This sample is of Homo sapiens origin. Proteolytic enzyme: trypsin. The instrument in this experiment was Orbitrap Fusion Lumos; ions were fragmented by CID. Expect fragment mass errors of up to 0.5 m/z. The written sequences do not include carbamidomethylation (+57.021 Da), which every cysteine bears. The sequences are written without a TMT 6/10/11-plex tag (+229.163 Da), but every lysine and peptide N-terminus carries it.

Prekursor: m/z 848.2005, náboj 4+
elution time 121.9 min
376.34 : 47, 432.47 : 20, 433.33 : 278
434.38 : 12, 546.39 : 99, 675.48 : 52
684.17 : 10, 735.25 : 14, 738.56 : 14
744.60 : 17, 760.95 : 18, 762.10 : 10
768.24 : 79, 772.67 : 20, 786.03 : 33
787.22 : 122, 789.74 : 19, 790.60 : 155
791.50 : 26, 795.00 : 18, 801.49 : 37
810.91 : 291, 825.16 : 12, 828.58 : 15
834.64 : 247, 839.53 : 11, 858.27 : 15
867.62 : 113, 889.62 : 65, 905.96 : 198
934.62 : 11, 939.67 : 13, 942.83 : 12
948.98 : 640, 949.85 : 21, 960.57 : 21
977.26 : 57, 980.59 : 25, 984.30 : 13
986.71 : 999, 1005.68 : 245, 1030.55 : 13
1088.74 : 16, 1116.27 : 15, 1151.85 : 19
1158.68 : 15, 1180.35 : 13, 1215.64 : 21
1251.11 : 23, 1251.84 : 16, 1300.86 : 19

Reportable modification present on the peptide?
The answer is no.

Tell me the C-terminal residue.
K, lysine.

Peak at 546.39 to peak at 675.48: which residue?
Difference 129.09, in line with glutamate (E) (residue mass 129.04).

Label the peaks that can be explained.
376.34 y1+, 433.33 y2+, 434.38 y2+ 13C, 546.39 y3+, 675.48 y4+, 787.22 b19+++, 790.60 y5+, 791.50 y5+ 13C, 810.91 b20+++, 834.64 b21+++, 867.62 b22+++, 889.62 y6+, 905.96 b23+++, 948.98 b24+++, 960.57 y7+, 986.71 b25+++, 1005.68 b26+++, 1215.64 b20++, 1251.11 b21++

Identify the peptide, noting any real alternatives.
SLQEVDEQPQHPLHVTYAGAAVDELGK (99%)